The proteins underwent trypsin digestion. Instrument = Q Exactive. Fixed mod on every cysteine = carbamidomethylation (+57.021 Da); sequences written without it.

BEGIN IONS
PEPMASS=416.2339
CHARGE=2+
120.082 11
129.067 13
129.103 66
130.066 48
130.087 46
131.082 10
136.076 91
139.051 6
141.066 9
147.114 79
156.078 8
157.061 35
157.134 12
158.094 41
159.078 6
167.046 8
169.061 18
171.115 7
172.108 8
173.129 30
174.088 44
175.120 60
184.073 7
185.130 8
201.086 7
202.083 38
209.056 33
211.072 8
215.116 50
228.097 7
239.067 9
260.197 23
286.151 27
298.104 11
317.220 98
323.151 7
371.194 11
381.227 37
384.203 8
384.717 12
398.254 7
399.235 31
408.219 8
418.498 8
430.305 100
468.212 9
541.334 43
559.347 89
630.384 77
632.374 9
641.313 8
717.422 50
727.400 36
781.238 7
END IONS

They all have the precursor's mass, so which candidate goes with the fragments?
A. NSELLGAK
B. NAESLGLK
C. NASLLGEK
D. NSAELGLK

D. The b and y ions that match come to 4 for A, 5 for B, 3 for C and 8 for D.

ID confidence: 0.99
Interpreted peaks: 129.103 (y1-H2O) | 130.087 (y1-NH3) | 131.082 (int. SA-CO) | 141.066 (int. SA-H2O) | 147.114 (y1) | 159.078 (int. SA) | 171.115 (int. LG) | 174.088 (a2) | 184.073 (b2-H2O) | 201.086 (int. AE) | 202.083 (b2) | 260.197 (y2) | 317.220 (y3) | 371.194 (int. AELG) | 430.305 (y4) | 541.334 (y5-H2O) | 559.347 (y5) | 630.384 (y6) | 717.422 (y7)